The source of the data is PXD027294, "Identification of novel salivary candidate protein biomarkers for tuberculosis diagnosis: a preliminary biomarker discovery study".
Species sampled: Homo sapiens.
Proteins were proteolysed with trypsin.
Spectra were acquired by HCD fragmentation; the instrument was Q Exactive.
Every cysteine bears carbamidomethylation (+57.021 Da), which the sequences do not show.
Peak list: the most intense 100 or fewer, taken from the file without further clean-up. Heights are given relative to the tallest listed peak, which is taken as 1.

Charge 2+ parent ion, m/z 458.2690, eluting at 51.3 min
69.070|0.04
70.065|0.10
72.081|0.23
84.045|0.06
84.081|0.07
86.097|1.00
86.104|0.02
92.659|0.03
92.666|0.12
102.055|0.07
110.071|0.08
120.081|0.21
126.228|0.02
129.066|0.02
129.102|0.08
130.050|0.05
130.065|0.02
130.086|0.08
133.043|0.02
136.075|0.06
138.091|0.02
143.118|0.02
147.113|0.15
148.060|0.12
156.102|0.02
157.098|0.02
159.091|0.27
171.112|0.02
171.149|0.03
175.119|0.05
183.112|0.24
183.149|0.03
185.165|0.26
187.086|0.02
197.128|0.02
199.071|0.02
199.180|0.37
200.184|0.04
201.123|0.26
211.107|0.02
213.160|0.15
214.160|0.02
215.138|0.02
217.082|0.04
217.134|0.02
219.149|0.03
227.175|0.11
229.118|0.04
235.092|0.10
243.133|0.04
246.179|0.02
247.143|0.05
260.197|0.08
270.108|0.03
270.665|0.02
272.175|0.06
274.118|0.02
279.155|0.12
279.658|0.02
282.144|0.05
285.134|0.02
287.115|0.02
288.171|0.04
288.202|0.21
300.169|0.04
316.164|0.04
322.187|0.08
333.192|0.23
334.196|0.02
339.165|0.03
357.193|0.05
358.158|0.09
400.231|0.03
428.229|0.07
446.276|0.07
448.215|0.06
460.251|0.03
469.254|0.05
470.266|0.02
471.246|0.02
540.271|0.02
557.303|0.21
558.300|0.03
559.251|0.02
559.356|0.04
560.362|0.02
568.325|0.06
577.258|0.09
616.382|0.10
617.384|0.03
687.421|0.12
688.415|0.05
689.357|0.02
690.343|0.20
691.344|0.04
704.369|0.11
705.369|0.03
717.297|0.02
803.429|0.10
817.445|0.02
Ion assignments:
86.10: imm. L/I
159.09: imm. W
201.12: a2
72.08: imm. V
147.11: y1
687.42: y6
616.38: y5
130.09: y1-NH3
260.20: y2
129.10: y1-H2O
102.06: a1
428.23: internal AGLW
446.28: y3
84.08: imm. K-NH3
84.05: imm. E-H2O
357.19: internal GLW
282.14: b3-H2O
229.12: b2
559.36: y4
617.38: y5 iso1
339.17: b4-H2O
211.11: b2-H2O
470.27: b5
560.36: y4 iso1
Sequence: EVAGLWIK (prob. 99%)
Modifications: none
Molecular formula: C44H70N10O11
Calculated mass: 914.5226 Da
Precursor error: +1.0 ppm
Explained intensity: 38%
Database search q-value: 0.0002
Source protein: Ganglioside GM2 activator (GM2A, P17900)
Position in protein: 89-96
Precursor neutral mass: 914.523 Da
Residues whose order the peaks leave open: E1-V2